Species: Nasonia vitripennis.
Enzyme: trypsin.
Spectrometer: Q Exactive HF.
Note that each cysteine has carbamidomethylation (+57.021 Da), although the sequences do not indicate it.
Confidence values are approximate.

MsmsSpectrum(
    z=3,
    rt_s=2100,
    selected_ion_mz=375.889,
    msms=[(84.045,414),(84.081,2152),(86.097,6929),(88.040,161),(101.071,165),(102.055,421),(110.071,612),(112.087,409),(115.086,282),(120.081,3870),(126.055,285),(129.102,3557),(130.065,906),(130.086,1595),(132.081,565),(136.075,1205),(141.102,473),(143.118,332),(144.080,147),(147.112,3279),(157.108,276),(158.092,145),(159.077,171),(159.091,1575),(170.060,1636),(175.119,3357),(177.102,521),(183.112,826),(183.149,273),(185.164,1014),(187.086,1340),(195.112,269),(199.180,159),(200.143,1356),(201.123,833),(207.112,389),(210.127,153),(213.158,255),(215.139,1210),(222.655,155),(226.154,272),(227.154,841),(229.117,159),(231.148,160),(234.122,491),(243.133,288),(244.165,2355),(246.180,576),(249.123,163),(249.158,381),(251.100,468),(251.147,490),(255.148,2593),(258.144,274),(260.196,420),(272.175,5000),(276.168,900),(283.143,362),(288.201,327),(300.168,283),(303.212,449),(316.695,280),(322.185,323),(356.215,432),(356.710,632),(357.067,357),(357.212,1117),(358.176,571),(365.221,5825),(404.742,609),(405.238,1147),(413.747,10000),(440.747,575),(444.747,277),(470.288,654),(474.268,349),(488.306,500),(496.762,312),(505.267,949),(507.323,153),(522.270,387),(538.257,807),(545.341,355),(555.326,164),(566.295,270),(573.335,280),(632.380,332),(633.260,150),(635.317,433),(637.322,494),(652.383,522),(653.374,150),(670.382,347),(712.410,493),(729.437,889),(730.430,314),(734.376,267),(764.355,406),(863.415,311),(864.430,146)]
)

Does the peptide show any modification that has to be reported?
Negative.

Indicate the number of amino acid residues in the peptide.
It has 9 residues.

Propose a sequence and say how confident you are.
* WIPPSTIRR	99%

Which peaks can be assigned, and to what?
175.12 y(1), 222.66 y(3) 2+, 632.38 y(5), 316.70 y(5) 2+, 729.44 y(6), 365.22 y(6) 2+, 413.75 y(7) 2+, 276.17 y(7) 3+, 470.29 y(8) 2+, 300.17 b(2), 157.11 y(1)-H2O, 158.09 y(1)-NH3, 712.41 y(6)-NH3, 356.22 y(6)-H2O 2+, 356.71 y(6)-NH3 2+, 404.74 y(7)-H2O 2+, 405.24 y(7)-NH3 2+, 272.18 a(2), 195.11 internal-PP, 215.14 internal-TI, 555.33 internal-PSTIR, 86.10 immonium L/I, 112.09 immonium R-NH3, 159.09 immonium W